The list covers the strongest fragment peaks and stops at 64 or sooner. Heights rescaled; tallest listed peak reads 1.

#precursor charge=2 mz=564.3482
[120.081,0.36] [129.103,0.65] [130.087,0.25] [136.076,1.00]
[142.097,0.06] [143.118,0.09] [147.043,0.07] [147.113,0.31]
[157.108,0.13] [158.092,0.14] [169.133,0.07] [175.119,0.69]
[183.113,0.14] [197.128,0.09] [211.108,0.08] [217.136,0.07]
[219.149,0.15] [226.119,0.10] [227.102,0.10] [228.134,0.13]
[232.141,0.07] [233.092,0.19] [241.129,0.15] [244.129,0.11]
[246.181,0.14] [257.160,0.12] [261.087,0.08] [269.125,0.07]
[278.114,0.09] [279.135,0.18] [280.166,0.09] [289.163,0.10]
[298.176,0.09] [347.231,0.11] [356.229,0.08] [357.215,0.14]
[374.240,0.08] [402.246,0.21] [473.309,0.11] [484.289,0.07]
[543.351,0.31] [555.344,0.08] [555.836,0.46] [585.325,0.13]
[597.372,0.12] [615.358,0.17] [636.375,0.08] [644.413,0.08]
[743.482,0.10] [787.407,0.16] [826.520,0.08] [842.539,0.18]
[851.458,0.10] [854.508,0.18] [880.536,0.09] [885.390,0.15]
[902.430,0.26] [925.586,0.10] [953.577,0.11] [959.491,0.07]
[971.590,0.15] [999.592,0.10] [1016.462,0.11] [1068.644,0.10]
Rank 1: REVVIVSAVR - 0.99
Molecular formula: C49H90N16O14; Matched intensity: 29%; Cleavages seen: 7 of 9; Stretches of unproven order: V6-A8
Peak annotations: y1-H2O+ (157.108); y1-NH3+ (158.092); y1+ (175.119); y2-NH3+ (257.160); b2-NH3+ (269.125); int VSAV (357.215); b4+ (484.289); parent-H2O++ (555.344); parent-NH3++ (555.836); b5+ (597.372); y6+ (644.413); y7+ (743.482); a8+ (826.520); y8+ (842.539); b8+ (854.508); a9+ (925.586); b9+ (953.577); y9+ (971.590)

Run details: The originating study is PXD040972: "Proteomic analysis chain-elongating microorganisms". The sample: organism: Clostridium kluyveri-dominated enrichment culture; material: cell pellet; medium: mineral medium. Digestion of the proteins employed trypsin. Fragmentation was carried out by HCD, with Q Exactive as the instrument.